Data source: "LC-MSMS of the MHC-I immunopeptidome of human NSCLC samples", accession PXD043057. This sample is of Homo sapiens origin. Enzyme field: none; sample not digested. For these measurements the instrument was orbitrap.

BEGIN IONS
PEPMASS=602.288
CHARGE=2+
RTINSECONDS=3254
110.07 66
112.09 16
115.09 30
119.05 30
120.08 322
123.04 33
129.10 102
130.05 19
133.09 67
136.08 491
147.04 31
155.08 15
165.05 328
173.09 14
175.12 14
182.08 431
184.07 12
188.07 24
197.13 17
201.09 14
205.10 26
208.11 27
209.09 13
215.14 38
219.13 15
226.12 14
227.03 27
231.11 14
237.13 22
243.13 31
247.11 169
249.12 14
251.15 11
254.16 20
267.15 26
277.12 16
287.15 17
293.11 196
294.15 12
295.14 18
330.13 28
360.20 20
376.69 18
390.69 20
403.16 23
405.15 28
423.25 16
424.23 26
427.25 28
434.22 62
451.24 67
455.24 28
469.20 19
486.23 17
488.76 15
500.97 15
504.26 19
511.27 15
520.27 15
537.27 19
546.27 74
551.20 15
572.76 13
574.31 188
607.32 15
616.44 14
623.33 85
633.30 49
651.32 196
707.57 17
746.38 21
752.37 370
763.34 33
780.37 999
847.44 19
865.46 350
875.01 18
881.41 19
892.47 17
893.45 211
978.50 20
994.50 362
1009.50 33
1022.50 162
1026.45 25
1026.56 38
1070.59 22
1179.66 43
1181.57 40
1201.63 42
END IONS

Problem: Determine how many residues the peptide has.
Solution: The peptide has 9 residues.

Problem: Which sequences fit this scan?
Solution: FFRAEELEY (prob. 99%)

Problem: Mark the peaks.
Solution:
mz,ion
112.09,immonium R-17
120.08,immonium F
136.08,immonium Y
173.09,internal AE-28
182.08,y1
201.09,internal AE
215.14,internal EL-28
243.13,internal EL
267.15,a2
293.11,y2-18
295.14,b2
330.13,internal AEE
390.69,b6^2
423.25,a3
434.22,b3-17
451.24,b3
486.23,internal RAEE
504.26,internal FRAE
623.33,a5
651.32,b5
752.37,a6
763.34,b6-17
780.37,b6
865.46,a7
893.45,b7
994.50,a8
1022.50,b8

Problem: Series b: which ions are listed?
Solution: b2, b3, b5, b6, b7 and b8.